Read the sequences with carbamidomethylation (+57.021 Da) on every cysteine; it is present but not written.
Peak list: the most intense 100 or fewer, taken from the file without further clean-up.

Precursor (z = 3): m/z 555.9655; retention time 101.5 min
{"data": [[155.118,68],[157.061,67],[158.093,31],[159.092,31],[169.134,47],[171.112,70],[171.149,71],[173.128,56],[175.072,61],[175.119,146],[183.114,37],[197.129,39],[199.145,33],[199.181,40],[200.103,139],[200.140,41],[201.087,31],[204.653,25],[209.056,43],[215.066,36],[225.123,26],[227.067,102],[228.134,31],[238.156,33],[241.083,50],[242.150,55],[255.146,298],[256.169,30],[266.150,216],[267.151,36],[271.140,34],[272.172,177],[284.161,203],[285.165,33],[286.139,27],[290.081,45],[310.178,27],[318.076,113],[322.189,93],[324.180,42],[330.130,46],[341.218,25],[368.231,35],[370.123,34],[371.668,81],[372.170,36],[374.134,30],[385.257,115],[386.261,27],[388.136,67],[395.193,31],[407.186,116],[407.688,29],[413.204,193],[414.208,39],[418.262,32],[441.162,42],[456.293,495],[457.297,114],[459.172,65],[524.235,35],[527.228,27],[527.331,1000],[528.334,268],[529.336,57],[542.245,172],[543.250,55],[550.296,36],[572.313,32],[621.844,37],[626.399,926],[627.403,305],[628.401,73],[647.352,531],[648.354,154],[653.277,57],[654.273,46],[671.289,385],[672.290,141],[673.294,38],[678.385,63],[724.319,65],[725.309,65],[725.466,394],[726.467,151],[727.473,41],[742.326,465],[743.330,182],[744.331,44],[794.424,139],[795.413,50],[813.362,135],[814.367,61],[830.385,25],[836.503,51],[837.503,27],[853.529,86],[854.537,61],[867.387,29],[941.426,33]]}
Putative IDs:
#1 (+42.01)-IQEEEAAQVVAALPR 85%
#2 something else 15%
Modified residues: acetylation on the N-terminus; Theoretical neutral mass: 1664.8733 Da; Precursor mass error: +0.8 ppm; Bond coverage: 13 of 14; Precursor neutral mass: 1664.875 Da
Fragment assignments:
- 158.093: y1-NH3
- 171.112: int(VA)
- 171.149: int(VV-CO)
- 175.119: y1
- 199.145: int(VV)
- 200.103: int(AQ)
- 200.140: int(QV-CO)
- 201.087: int(EA)
- 228.134: int(QV)
- 242.150: int(VAA)
- 255.146: y2-NH3
- 256.169: a2
- 266.150: b2-H2O
- 267.151: b2-H2O isotope
- 271.140: int(AAQ)
- 272.172: y2
- 284.161: b2
- 285.165: b2 isotope
- 330.130: int(EEA)
- 341.218: int(VVAA)
- 368.231: y3-NH3
- 370.123: int(EEE-H2O)
- 385.257: y3
- 386.261: y3 isotope
- 388.136: int(EEE)
- 395.193: b3-H2O
- 413.204: b3
- 414.208: b3 isotope
- 456.293: y4
- 457.297: y4 isotope
- 459.172: int(EEEA)
- 524.235: b4-H2O
- 527.331: y5
- 528.334: y5 isotope
- 529.336: y5 2nd isotope
- 542.245: b4
- 543.250: b4 isotope
- 626.399: y6
- 627.403: y6 isotope
- 628.401: y6 2nd isotope
- 653.277: b5-H2O
- 671.289: b5
- 672.290: b5 isotope
- 673.294: b5 2nd isotope
- 724.319: b6-H2O
- 725.466: y7
- 726.467: y7 isotope
- 727.473: y7 2nd isotope
- 742.326: b6
- 743.330: b6 isotope
- 744.331: b6 2nd isotope
- 813.362: b7
- 814.367: b7 isotope
- 836.503: y8-NH3
- 837.503: y8-NH3 isotope
- 853.529: y8
- 854.537: y8 isotope
- 941.426: b8

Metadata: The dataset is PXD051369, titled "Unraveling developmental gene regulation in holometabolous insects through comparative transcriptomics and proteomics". The sample material stems from Bombyx mori. Developmental time course of the silkworm Bombyx mori covering egg, larval, pupal and adult stages, profiled by paired proteomics and 3' RNA-seq from the same whole-animal samples. Five pooled replicates per timepoint were measured by label-free single-shot proteomics to characterise stage-specific protein dynamics and compare them with transcripts and with Drosophila melanogaster. Sample details: material: whole animal; time: egg, freshly laid (white); stage: egg. Digest: trypsin. These are HCD spectra acquired on Orbitrap Exploris 480.